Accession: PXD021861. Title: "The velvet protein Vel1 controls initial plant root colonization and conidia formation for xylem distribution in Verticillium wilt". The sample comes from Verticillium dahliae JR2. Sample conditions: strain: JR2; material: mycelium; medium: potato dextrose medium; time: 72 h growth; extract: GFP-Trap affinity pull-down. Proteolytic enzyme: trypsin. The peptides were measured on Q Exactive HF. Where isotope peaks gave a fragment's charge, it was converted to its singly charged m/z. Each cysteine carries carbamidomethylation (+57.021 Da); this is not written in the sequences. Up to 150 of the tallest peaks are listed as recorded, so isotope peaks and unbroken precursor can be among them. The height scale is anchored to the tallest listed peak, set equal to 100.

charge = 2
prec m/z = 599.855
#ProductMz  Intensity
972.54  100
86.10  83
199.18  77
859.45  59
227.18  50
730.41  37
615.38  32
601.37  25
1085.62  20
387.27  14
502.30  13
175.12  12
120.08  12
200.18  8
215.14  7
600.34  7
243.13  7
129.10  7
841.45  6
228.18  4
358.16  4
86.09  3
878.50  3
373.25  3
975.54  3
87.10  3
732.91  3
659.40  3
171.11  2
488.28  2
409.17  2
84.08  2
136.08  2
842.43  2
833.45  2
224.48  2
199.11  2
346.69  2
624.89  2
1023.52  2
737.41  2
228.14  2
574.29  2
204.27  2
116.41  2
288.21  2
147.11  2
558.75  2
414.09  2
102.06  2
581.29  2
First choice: ILLEDIDVLR, 99%
Molecular formula: C54H95N13O17
Calculated mass: 1197.6969 Da
Matched intensity: 83%
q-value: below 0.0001
Protein match: NADPH:adrenodoxin oxidoreductase, mitochondrial (BJF96_g101, A0A366PQ54)
Location: 138-147
Species: Verticillium dahliae
Stretches of unproven order: none
Peak labels:
  86.10 immonium L/I
  87.10 immonium L/I M+1
  102.06 immonium E
  175.12 y1
  199.18 a2
  200.18 a2 M+1
  215.14 int(LE-CO)
  227.18 b2
  228.18 b2 M+1
  243.13 int(LE)
  288.21 y2
  358.16 int(LED)
  387.27 y3
  502.30 y4
  615.38 y5
  730.41 y6
  841.45 y7-H2O
  842.43 y7-NH3
  859.45 y7
  972.54 y8
  1085.62 y9